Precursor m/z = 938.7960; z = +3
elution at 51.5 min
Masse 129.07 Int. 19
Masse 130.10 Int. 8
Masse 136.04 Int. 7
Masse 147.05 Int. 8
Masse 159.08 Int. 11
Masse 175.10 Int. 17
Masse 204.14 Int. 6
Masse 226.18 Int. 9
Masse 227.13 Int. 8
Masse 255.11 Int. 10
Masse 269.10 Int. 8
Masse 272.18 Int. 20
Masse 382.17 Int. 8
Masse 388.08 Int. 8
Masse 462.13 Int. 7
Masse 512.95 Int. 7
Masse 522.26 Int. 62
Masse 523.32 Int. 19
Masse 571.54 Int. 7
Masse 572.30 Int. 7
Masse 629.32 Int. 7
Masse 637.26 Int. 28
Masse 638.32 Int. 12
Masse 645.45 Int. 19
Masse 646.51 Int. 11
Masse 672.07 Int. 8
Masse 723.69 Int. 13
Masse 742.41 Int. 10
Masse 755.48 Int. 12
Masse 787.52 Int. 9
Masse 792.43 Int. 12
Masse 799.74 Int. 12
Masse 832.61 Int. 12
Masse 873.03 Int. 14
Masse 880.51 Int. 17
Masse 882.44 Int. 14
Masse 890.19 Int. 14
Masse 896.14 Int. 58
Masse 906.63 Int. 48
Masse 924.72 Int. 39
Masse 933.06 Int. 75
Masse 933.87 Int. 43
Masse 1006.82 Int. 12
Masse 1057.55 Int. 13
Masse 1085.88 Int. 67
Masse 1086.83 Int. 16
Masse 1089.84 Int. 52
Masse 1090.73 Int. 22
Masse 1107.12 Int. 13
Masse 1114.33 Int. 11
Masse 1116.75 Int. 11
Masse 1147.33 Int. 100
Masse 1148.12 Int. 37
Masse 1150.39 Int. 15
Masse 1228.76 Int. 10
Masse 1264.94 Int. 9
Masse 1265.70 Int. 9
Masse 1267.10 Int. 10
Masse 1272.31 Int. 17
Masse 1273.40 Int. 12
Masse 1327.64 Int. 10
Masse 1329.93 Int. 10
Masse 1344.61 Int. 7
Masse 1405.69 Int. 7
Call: ERMVEPENAVTITPLRPEDDYSPR
Probability correct: 0.90
Modifications: none; Molecular formula: C120H192N34O42S; Calculated monoisotopic mass: 2813.3654 Da; Bond coverage: 12 of 23; Protein: Protein scribble homolog (Scrib, Q80U72); Protein positions: 800-823; Taxon: Mus musculus; Neutral mass: 2813.366 Da
What each peak is:
Masse 129.07 Int. 19 <n/a>
Masse 130.10 Int. 8 <n/a>
Masse 136.04 Int. 7 <imm. Y>
Masse 147.05 Int. 8 <n/a>
Masse 159.08 Int. 11 <n/a>
Masse 175.10 Int. 17 <y1+>
Masse 204.14 Int. 6 <n/a>
Masse 226.18 Int. 9 <n/a>
Masse 227.13 Int. 8 <n/a>
Masse 255.11 Int. 10 <y2-NH3+>
Masse 269.10 Int. 8 <b2-NH3+>
Masse 272.18 Int. 20 <y2+>
Masse 382.17 Int. 8 <n/a>
Masse 388.08 Int. 8 <n/a>
Masse 462.13 Int. 7 <n/a>
Masse 512.95 Int. 7 <n/a>
Masse 522.26 Int. 62 <y4+>
Masse 523.32 Int. 19 <y4+ M+1>
Masse 571.54 Int. 7 <n/a>
Masse 572.30 Int. 7 <n/a>
Masse 629.32 Int. 7 <n/a>
Masse 637.26 Int. 28 <y5+>
Masse 638.32 Int. 12 <y5+ M+1>
Masse 645.45 Int. 19 <b17+++ or b5+>
Masse 646.51 Int. 11 <n/a>
Masse 672.07 Int. 8 <n/a>
Masse 723.69 Int. 13 <y12++>
Masse 742.41 Int. 10 <b6+>
Masse 755.48 Int. 12 <n/a>
Masse 787.52 Int. 9 <n/a>
Masse 792.43 Int. 12 <n/a>
Masse 799.74 Int. 12 <n/a>
Masse 832.61 Int. 12 <n/a>
Masse 873.03 Int. 14 <n/a>
Masse 880.51 Int. 17 <n/a>
Masse 882.44 Int. 14 <n/a>
Masse 890.19 Int. 14 <n/a>
Masse 896.14 Int. 58 <y23+++>
Masse 906.63 Int. 48 <y16-H2O++>
Masse 924.72 Int. 39 <n/a>
Masse 933.06 Int. 75 <p-H2O+++>
Masse 933.87 Int. 43 <n/a>
Masse 1006.82 Int. 12 <n/a>
Masse 1057.55 Int. 13 <n/a>
Masse 1085.88 Int. 67 <y19++>
Masse 1086.83 Int. 16 <n/a>
Masse 1089.84 Int. 52 <b19++>
Masse 1090.73 Int. 22 <n/a>
Masse 1107.12 Int. 13 <n/a>
Masse 1114.33 Int. 11 <n/a>
Masse 1116.75 Int. 11 <n/a>
Masse 1147.33 Int. 100 <b20++>
Masse 1148.12 Int. 37 <n/a>
Masse 1150.39 Int. 15 <y20++>
Masse 1228.76 Int. 10 <b21++>
Masse 1264.94 Int. 9 <y22++>
Masse 1265.70 Int. 9 <n/a>
Masse 1267.10 Int. 10 <n/a>
Masse 1272.31 Int. 17 <b22++>
Masse 1273.40 Int. 12 <n/a>
Masse 1327.64 Int. 10 <y11-NH3+>
Masse 1329.93 Int. 10 <n/a>
Masse 1344.61 Int. 7 <y11+>
Masse 1405.69 Int. 7 <n/a>

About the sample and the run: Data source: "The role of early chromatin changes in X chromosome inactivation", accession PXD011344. organism=Mus musculus. Recorded for this sample: strain: TX1072 female embryonic stem cell line or derived clone; material: embryonic stem cell nuclear extract; extract: anti-FLAG immunoprecipitation, on-bead digest. Enzyme used for proteolysis: trypsin. Data were collected with HCD fragmentation on Orbitrap Fusion. MS2 resolution: low (0.5 m/z tolerance).